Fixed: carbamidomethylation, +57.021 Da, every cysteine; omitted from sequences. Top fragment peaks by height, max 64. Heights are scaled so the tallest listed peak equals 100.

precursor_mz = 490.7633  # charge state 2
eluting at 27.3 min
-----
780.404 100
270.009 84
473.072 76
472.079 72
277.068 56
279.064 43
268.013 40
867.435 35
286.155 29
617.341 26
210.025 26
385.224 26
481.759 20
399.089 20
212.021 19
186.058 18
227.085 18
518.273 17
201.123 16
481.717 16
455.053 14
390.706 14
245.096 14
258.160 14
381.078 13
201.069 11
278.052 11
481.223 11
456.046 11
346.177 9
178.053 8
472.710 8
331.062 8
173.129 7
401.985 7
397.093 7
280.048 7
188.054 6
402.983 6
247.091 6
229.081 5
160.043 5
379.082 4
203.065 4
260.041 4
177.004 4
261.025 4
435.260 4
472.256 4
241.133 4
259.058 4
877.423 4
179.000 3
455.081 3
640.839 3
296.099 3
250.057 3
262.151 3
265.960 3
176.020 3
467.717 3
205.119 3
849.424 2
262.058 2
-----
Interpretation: ISYVNWAK, very high, 99%
PTMs: none; Share of listed intensity explained: 24%; Bond coverage: 4 of 7; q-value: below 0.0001; From protein: Epimerase family protein SAV0769 (SAV0769, Q99VK8); Protein positions: 43-50; Species: Staphylococcus aureus; Measured neutral mass: 979.512 Da; Order not shown by the fragments: N5-K8
Matched peaks:
y6	780.404
y7	867.435
y5	617.341
p-H2O++	481.759
y4	518.273
b2	201.123
y6++	390.706
b3-H2O	346.177
a2	173.129
y7-H2O	849.424

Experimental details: Biological source: Staphylococcus aureus. The sample: strain: USA300 JE2; material: cells; medium: tryptic soy agar with 100 mM MgCl2; time: 24 h growth; extract: streptavidin enrichment of probe-labelled proteins. Proteolysis was carried out with trypsin. Precursors were fragmented using CID; instrument: LTQ Orbitrap.